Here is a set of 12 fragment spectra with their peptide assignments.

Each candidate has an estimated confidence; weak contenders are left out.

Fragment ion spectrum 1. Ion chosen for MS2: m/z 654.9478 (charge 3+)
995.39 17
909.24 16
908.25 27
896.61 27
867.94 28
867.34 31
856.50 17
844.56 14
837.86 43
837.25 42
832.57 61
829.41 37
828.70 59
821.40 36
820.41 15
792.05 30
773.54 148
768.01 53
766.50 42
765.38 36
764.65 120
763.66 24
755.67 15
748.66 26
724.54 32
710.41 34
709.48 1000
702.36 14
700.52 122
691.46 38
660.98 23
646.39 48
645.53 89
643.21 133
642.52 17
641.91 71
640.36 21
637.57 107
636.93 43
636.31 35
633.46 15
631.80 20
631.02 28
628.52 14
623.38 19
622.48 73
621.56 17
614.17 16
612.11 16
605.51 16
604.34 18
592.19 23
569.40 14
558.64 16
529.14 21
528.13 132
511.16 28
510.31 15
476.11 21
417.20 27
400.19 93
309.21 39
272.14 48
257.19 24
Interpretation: EC[+57.0215]QQPHTSSSGC[+57.0215]QLESK (99%)
Identified fragments: 709.48 [y(13) 2+], 773.54 [y(14) 2+], 643.21 [b(5)], 528.13 [b(9) 2+ or b(4)-H2O], 700.52 [y(13)-H2O 2+], 764.65 [y(14)-H2O 2+ or y(6)], 400.19 [b(3)-H2O], 272.14 [b(2)-H2O], 821.40 [y(7)], 660.98 [y(12) 2+]

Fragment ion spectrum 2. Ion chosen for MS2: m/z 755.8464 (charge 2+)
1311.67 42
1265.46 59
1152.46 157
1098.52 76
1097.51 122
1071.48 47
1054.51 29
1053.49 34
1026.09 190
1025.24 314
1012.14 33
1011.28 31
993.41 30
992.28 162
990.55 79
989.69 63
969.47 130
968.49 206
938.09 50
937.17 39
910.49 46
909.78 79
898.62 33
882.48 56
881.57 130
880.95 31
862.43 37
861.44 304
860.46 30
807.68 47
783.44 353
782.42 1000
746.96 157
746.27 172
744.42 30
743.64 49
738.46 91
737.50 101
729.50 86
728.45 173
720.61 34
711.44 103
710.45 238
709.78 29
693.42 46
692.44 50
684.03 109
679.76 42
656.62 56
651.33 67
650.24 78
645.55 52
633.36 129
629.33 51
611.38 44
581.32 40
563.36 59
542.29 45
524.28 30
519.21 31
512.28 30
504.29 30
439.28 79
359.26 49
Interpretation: NMLC[+57.0215]MPIFNNEK (99%)
Identified fragments: 861.44 [y(7)], 992.28 [y(8)], 746.96 [parent-H2O 2+], 1152.46 [y(9)], 650.24 [b(5)], 1265.46 [y(10)], 359.26 [b(3)], 862.43 [y(7) isotope], 519.21 [b(4)], 860.46 [b(7)], 993.41 [y(8) isotope], 504.29 [y(4)]

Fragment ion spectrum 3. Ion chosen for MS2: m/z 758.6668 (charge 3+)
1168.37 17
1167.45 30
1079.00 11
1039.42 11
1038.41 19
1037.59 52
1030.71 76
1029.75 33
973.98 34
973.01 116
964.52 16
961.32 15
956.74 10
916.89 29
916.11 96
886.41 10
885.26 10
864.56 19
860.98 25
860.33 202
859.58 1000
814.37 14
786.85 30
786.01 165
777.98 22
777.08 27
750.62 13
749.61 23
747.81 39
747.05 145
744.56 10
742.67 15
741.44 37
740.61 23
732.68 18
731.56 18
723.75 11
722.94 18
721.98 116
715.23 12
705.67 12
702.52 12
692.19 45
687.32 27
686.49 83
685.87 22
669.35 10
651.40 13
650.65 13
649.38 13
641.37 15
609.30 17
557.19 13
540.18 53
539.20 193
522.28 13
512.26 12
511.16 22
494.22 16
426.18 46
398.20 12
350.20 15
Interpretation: EAENIFQAAEEC[+57.0215]YGEKEEK (90%)
Identified fragments: 859.58 [y(14) 2+], 539.20 [b(5)-H2O], 786.01 [y(13) 2+], 973.01 [y(16) 2+], 721.98 [y(12) 2+], 916.11 [y(15) 2+], 686.49 [y(11) 2+], 1037.59 [y(17) 2+], 426.18 [b(4)-H2O], 692.19 [y(17) 3+]

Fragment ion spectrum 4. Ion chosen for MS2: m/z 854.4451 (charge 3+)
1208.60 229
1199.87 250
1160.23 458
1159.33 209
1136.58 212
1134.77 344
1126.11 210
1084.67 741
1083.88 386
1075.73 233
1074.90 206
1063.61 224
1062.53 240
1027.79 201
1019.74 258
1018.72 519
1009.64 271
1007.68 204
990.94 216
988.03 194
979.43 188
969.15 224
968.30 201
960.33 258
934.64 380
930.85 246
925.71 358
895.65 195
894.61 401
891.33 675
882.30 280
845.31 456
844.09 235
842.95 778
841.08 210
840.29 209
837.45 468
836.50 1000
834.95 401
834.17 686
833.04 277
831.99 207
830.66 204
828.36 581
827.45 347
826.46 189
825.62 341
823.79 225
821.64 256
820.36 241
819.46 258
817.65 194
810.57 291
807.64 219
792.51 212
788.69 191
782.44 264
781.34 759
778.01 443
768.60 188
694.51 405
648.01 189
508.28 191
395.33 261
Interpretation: NGNLHAGEIATM[+15.9949]SLELLSSVLTFK (90%)
Identified fragments: 781.34 [y(7)], 891.33 [b(17) 2+], 828.36 [y(15) 2+], 1018.72 [b(20)-H2O 2+], 778.01 [b(15) 2+], 694.51 [y(6)], 894.61 [y(8)], 1083.88 [b(21) 2+], 934.64 [b(18) 2+], 925.71 [b(18)-H2O 2+], 1134.77 [b(22) 2+], 825.62 [b(16)-H2O 2+], 782.44 [y(7) isotope], 395.33 [y(3)], 1208.60 [b(23) 2+ or b(12)-NH3], 969.15 [b(19)-H2O 2+ or y(18)-H2O 2+], 1136.58 [y(10)], 1007.68 [y(9)], 1027.79 [b(20) 2+], 895.65 [y(8) isotope], 508.28 [y(4)], 648.01 [b(13)-H2O 2+]

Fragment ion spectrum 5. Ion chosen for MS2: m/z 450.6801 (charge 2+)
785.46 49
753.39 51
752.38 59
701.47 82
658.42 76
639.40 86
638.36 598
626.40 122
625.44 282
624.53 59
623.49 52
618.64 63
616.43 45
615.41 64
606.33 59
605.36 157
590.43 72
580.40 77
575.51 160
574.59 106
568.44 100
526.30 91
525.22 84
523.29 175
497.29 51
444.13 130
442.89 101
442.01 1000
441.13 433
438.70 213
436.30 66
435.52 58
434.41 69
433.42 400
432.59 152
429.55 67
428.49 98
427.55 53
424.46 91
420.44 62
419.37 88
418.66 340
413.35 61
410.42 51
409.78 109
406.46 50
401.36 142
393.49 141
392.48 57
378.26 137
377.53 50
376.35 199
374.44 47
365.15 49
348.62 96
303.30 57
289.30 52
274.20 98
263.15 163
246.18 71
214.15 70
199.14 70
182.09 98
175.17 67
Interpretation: DM[+15.9949]DFSNR (99%)
Identified fragments: 442.01 [parent-H2O 2+], 638.36 [y(5)], 376.35 [y(3)], 523.29 [y(4)], 263.15 [b(2)], 393.49 [y(6) 2+], 378.26 [b(3)], 639.40 [y(5) isotope], 525.22 [b(4)], 175.17 [y(1)], 289.30 [y(2)], 377.53 [y(3) isotope], 785.46 [y(6)]

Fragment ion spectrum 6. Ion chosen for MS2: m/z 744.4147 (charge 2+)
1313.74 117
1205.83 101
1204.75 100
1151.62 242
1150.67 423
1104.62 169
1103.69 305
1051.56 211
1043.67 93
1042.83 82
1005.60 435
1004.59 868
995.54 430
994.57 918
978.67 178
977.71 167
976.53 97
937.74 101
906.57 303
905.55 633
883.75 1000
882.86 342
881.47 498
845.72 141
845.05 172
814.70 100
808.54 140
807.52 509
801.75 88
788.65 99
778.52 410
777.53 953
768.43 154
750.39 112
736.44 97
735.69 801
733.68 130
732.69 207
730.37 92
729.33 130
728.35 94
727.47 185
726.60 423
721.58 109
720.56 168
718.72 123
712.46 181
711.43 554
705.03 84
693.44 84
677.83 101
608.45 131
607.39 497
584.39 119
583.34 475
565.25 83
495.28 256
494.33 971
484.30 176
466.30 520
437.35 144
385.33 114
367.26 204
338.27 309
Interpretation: DPATVVQGILGVYR (99%)
Identified fragments: 494.33 [y(4)], 777.53 [y(7)], 994.57 [b(10)], 1004.59 [y(9)], 735.69 [parent-H2O 2+], 905.55 [y(8)], 711.43 [b(7)], 466.30 [b(5)-H2O], 881.47 [b(9)], 607.39 [y(5)], 583.34 [b(6)], 1005.60 [y(9) isotope], 995.54 [b(10) isotope], 1150.67 [b(12)], 778.52 [y(7) isotope], 338.27 [y(2)], 1103.69 [y(10)], 906.57 [y(8) isotope], 495.28 [y(4) isotope], 1151.62 [b(12) isotope], 1051.56 [b(11)], 367.26 [b(4)-H2O], 712.46 [b(7) isotope], 484.30 [b(5)], 1104.62 [y(10) isotope], 720.56 [y(6)], 768.43 [b(8)], 437.35 [y(3)], 608.45 [y(5) isotope], 584.39 [b(6) isotope], 1313.74 [b(13)], 385.33 [b(4)], 750.39 [b(8)-H2O], 1204.75 [y(11)], 976.53 [b(10)-H2O], 693.44 [b(7)-H2O], 565.25 [b(6)-H2O]

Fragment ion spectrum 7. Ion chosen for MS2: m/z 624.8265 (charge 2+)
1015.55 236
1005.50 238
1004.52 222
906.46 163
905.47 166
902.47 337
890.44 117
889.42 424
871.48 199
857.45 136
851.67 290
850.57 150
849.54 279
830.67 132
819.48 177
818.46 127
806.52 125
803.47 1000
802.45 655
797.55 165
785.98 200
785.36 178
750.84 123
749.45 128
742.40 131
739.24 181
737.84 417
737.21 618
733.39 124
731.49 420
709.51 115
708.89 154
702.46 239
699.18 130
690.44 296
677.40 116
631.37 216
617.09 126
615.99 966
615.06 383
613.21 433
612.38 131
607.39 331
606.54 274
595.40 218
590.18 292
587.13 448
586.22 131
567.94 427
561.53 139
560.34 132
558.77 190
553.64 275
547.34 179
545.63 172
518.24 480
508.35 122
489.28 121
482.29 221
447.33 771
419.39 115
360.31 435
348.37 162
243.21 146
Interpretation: AAWAFAIASGQR (99%)
Identified fragments: 615.99 [parent-H2O 2+], 447.33 [y(4)], 802.45 [b(8)], 518.24 [y(5)], 360.31 [y(3)], 889.42 [b(9)], 731.49 [b(7)], 849.54 [y(8)], 702.46 [y(7)], 631.37 [y(6)], 871.48 [b(9)-H2O], 547.34 [b(5)], 850.57 [y(8) isotope], 890.44 [b(9) isotope]

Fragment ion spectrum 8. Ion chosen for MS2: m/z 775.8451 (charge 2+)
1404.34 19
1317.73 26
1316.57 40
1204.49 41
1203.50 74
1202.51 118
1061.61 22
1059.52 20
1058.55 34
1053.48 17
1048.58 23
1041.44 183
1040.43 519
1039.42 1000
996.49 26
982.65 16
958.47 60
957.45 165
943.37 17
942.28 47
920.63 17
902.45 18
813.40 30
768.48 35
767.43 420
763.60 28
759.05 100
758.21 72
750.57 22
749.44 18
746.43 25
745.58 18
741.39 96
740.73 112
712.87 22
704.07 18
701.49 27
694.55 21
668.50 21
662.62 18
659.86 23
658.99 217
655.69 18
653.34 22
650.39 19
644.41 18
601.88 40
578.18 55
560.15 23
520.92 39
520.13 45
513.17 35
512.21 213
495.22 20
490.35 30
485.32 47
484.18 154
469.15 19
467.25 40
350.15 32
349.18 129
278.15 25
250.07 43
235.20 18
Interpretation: AYNYPEC[+57.0215]YELTK (99%)
Identified fragments: 1039.42 [y(8)], 1040.43 [y(8) isotope], 658.99 [y(10) 2+], 512.21 [b(4)], 484.18 [a(4)], 349.18 [b(3)], 1202.51 [y(9)], 740.73 [y(11) 2+], 1203.50 [y(9) isotope], 942.28 [y(7)], 520.13 [y(8) 2+], 1316.57 [y(10)], 601.88 [y(9) 2+], 513.17 [b(4) isotope], 350.15 [b(3) isotope], 490.35 [y(4)], 813.40 [y(6)], 1317.73 [y(10) isotope], 653.34 [y(5)], 943.37 [y(7) isotope]

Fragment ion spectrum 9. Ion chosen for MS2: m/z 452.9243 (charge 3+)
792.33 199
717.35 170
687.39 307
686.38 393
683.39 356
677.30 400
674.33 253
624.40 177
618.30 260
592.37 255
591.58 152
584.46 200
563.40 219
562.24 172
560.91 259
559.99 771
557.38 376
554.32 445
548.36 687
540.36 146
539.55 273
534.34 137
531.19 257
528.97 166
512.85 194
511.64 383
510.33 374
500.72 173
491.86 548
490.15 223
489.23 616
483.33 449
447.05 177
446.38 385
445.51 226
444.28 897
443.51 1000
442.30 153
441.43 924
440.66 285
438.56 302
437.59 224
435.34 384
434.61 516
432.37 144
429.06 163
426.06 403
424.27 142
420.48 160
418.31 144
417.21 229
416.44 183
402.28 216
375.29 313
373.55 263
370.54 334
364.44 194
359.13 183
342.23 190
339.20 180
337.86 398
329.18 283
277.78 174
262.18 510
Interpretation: KGAILAEGQNLSR (99%)
Identified fragments: 548.36 [b(11) 2+], 489.23 [y(4)], 491.86 [b(10) 2+], 434.61 [b(9) 2+], 262.18 [y(2)], 483.33 [b(5)], 554.32 [b(6)], 337.86 [y(6) 2+], 683.39 [b(7)], 375.29 [y(3)], 674.33 [y(6)], 490.15 [y(4) isotope], 402.28 [y(7) 2+], 342.23 [b(7) 2+ or a(4)], 447.05 [parent-H2O 3+], 277.78 [b(6) 2+]

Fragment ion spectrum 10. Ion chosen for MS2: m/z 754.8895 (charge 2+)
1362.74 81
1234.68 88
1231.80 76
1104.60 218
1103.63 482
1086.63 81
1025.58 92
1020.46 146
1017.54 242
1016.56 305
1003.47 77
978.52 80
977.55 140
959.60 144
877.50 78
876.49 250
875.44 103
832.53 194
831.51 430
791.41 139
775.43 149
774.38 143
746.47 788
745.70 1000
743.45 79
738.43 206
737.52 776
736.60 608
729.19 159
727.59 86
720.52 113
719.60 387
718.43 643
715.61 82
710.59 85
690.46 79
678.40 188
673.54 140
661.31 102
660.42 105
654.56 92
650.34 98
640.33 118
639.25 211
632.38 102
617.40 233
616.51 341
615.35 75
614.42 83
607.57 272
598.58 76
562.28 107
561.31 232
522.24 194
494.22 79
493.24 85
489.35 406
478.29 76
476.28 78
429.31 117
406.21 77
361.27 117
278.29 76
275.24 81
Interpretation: YNQSGQLTQTIQK (99%)
Identified fragments: 745.70 [parent-H2O 2+], 718.43 [y(6)], 1103.63 [y(10)], 831.51 [y(7)], 489.35 [y(4)], 719.60 [y(6) isotope], 616.51 [y(11) 2+], 1016.56 [y(9)], 1017.54 [y(9) isotope], 617.40 [y(5)], 1104.60 [y(10) isotope], 832.53 [y(7) isotope], 522.24 [a(5)], 678.40 [b(6)], 1020.46 [b(9)], 959.60 [y(8)], 774.38 [b(7)-NH3], 673.54 [y(12) 2+], 791.41 [b(7)], 875.44 [b(8)-NH3], 650.34 [a(6)], 1234.68 [b(11)], 493.24 [b(4)], 1086.63 [y(10)-NH3], 1362.74 [b(12)], 275.24 [y(2)], 476.28 [b(4)-NH3], 1003.47 [b(9)-NH3], 406.21 [b(3)], 278.29 [b(2)], 1231.80 [y(11)]

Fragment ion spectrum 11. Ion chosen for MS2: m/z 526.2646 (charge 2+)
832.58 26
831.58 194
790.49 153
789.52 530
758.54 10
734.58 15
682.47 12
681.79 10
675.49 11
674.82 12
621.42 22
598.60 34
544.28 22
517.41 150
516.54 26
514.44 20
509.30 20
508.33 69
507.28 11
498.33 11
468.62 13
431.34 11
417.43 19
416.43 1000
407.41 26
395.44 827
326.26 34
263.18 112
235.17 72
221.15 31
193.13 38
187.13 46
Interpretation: MMPAIWFR (90%)
Identified fragments: 395.44 [y(6) 2+], 789.52 [y(6)], 790.49 [y(6) isotope], 517.41 [parent-H2O 2+], 263.18 [b(2)], 235.17 [a(2)], 508.33 [y(3)], 621.42 [y(4)], 544.28 [b(5)], 509.30 [y(3) isotope]

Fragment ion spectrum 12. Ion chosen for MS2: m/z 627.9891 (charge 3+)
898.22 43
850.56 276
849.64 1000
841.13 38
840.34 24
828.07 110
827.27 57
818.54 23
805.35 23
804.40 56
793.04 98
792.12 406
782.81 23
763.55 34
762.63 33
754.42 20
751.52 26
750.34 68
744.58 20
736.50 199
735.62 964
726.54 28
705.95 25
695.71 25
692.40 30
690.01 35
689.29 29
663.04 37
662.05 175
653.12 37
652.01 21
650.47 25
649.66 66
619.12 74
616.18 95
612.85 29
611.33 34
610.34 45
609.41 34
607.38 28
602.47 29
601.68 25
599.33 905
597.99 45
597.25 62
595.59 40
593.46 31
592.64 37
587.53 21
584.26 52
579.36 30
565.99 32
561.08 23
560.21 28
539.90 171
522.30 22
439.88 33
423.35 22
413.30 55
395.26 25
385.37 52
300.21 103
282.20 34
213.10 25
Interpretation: SPDLFEDSLKDLVFEK (99%)
Identified fragments: 849.64 [y(14) 2+], 735.62 [y(12) 2+], 599.33 [y(15) 3+], 792.12 [y(13) 2+], 662.05 [y(11) 2+], 539.90 [y(9) 2+], 300.21 [b(3)], 616.18 [b(11)-NH3 2+], 804.40 [b(7)], 413.30 [b(4)], 689.29 [b(6)], 560.21 [b(5)], 805.35 [b(7) isotope], 423.35 [y(3)], 522.30 [y(4)]

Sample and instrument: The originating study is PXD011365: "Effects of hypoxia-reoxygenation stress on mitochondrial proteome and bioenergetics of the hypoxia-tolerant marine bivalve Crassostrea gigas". The specimen is from Magallana gigas. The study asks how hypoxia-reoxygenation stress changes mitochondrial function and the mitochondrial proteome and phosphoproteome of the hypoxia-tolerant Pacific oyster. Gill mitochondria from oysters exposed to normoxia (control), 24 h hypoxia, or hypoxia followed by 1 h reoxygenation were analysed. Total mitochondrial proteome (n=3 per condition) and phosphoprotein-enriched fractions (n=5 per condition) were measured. Proteolysis was carried out with trypsin. The fragment scans are low resolution (about ±0.5 m/z).